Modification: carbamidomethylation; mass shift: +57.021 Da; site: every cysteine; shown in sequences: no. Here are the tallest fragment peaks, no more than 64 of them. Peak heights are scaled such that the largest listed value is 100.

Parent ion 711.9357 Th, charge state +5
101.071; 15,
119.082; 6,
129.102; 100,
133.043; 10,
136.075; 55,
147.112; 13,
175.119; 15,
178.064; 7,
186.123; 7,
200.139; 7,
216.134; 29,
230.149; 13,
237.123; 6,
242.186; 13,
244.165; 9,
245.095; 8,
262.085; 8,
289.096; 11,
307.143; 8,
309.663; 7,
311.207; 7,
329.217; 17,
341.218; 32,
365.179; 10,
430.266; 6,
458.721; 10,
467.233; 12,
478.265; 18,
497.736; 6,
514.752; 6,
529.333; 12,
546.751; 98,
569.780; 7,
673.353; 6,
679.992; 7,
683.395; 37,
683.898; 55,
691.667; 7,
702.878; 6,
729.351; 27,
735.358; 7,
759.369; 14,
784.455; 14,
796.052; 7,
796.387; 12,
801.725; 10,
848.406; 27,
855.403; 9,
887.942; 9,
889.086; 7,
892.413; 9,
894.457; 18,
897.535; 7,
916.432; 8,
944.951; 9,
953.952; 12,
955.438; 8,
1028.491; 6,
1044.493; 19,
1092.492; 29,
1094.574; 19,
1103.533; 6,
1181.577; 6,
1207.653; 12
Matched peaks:
| m/z | ion |
|---|---|
| 129.102 | a2 |
| 136.075 | Imm-Y |
| 341.218 | y3 |
| 729.351 | b8 |
| 101.071 | Imm-Q |
| 784.455 | y7 |
| 147.112 | y1 |
| 365.179 | b8^2 |
| 133.043 | Imm-C(cam) |
| 801.725 | y22^3 |
| 244.165 | y2 |
| 892.413 | b9 |
| 887.942 | y16^2 |
| 897.535 | y8 |
| 735.358 | y20^3 |
Best match: VGKGDSGQYTCQATNDVGKDMCSAQLSVKEPPK (90%)
Modifications: only the fixed ones; Formula: C146H239N43O54S3; Calculated monoisotopic mass: 3554.6440 Da; Backbone bonds with an ion: 10 of 32; From protein: Titin (TTN, Q8WZ42); Position in protein: 7260-7292

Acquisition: Origin (species): Homo sapiens. enzyme=trypsin. Dissociation method: HCD.